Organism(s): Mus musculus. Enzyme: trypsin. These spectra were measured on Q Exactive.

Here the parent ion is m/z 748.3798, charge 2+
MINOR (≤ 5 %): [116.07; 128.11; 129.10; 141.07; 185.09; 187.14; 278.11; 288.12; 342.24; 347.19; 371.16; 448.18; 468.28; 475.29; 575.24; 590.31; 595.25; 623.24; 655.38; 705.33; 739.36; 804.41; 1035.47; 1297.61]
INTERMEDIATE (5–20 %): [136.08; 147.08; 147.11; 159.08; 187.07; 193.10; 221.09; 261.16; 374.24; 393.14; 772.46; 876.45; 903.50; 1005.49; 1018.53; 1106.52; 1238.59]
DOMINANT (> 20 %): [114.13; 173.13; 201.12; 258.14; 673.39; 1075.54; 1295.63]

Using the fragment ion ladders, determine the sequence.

For precursor m/z 748.3798 and charge 2+: neutral mass 1494.745 Da.

y series (read from the C-terminus; start 19.018, water plus a proton):
y1 147.11: +128.09 = K
y ion 261.16: +114.05 = maybe N, or G + G
y ion 374.24: +113.08 = L/I
y ion 475.29: +101.05 = T
y ion 673.39: +198.10 = possibly P + T
y ion 772.46: +99.07 = V
y ion 903.50: +131.04 = M
y ion 1018.53: +115.03 = D
y ion 1075.54: +57.01 = G
y ion 1295.63: +220.09 = possibly G + Y
Remaining mass between the last y ion and MH+: 200.12 = possibly L/I + S, or T + V

The b ladder begins at 1.007 (a proton) and is read from the N-terminus:
b2 201.12: +200.11 = possibly L/I + S, or T + V
b3 258.14: +57.02 = G

Given the precursor mass, the b ion at 258.14 and the y ion at 1075.54 break bonds that are 163.08 apart: Y

Putting the steps together: (200.11 Da)GYGDMV(198.10 Da)TL(114.05 Da)K. This is not a full sequence. I and L are not distinguished.

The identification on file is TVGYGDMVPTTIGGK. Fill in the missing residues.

TV accounts for the 200.11 gap (calc. 200.116).
PT accounts for the 198.10 gap (calc. 198.100).
GG accounts for the 114.05 gap (calc. 114.043).
Calculated mass 1494.739 Da; observed 1494.745 Da.

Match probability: 99%
Matched peaks: 129.10 is y1-H2O, 136.08 is Imm-Y, 147.11 is y1, 173.13 is a2, 193.10 is internal GY-CO, 201.12 is b2, 221.09 is internal GY, 258.14 is b3, 261.16 is y3, 278.11 is internal GYG, 374.24 is y4, 393.14 is internal GYGD, 475.29 is y5, 575.24 is b6-H2O, 655.38 is y7-H2O, 673.39 is y7, 739.36 is parent-H2O(2+), 772.46 is y8, 903.50 is y9, 1018.53 is y10, 1075.54 is y11, 1295.63 is y13